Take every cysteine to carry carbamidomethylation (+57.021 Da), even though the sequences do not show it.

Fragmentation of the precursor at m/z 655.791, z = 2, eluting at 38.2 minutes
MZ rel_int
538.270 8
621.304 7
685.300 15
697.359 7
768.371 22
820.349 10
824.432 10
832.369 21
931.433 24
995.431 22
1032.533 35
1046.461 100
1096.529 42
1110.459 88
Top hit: TVDYFM[+15.9949]DFTR - very high
Mods: oxidation on M6; Chemical formula: C59H83N13O19S; Backbone bonds with an ion: 4 of 9; Precursor neutral mass: 1309.567 Da
Labelled peaks: {"621.304": "y5-CH4SO", "685.300": "y5", "768.371": "y6-CH4SO", "832.369": "y6", "931.433": "y7-CH4SO", "995.431": "y7", "1046.461": "y8-CH4SO", "1110.459": "y8"}

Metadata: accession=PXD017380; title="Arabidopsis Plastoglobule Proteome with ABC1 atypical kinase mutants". Origin (species): Arabidopsis thaliana. Experimental condition: strain: Col-0; time: 2.5 weeks growth; medium: soil, 16 hour photoperiod. Proteolysis was carried out with trypsin. Mass spectrometer: Q Exactive.